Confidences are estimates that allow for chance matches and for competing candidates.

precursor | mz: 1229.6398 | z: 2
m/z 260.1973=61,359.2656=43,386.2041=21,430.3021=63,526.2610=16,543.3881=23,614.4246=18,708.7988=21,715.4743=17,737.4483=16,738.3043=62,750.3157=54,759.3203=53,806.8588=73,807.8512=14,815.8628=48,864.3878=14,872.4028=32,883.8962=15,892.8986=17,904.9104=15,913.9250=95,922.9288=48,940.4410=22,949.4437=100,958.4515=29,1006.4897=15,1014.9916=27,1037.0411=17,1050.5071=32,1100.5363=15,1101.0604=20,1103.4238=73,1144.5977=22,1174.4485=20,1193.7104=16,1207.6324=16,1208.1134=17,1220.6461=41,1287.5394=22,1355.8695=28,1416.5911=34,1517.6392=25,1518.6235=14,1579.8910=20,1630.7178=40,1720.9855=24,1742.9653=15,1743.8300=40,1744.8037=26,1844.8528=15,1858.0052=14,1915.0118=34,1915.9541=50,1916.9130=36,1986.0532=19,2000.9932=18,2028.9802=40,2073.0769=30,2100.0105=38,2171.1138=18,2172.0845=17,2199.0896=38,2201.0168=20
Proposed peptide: AVSGASAGDYSDAIETLLTAIAVIK and a sodium ion in place of a proton (+21.982 Da), position not fixed by the fragments
Match probability: 0.90
Organism: Homo sapiens
Fragment annotation:
- 260.20: y(2)
- 359.27: y(3)
- 430.30: y(4)
- 543.39: y(5)
- 614.42: y(6)
- 715.47: y(7)
- 1355.87: y(13)
- 1579.89: y(15)
- 1742.97: y(16)
- 1858.01: y(17)
- 1915.01: y(18)
- 1986.05: y(19)
- 2073.08: y(20)
- 1037.04: y(20)^2
- 1101.06: y(22)^2
- 1144.60: y(23)^2
- 386.20: b(5)
- 1103.42: b(12)
- 1174.45: b(13)
- 1287.54: b(14)
- 1416.59: b(15)
- 1517.64: b(16)
- 1630.72: b(17)
- 1743.83: b(18)
- 1844.85: b(19)
- 2028.98: b(21)
- 2100.01: b(22)
- 2199.09: b(23)
- 526.26: b(7)-18
- 2000.99: a(21)
- 1220.65: parent-18^2

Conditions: This one is from Homo sapiens. Conditions of this sample: material: anti-Flag immunoprecipitate from whole-cell lysate; extract: Flag affinity pull-down, SDS-PAGE gel bands. Enzymatic digestion was performed using trypsin. The measurements used Q Exactive HF as the mass spectrometer and HCD for fragmentation.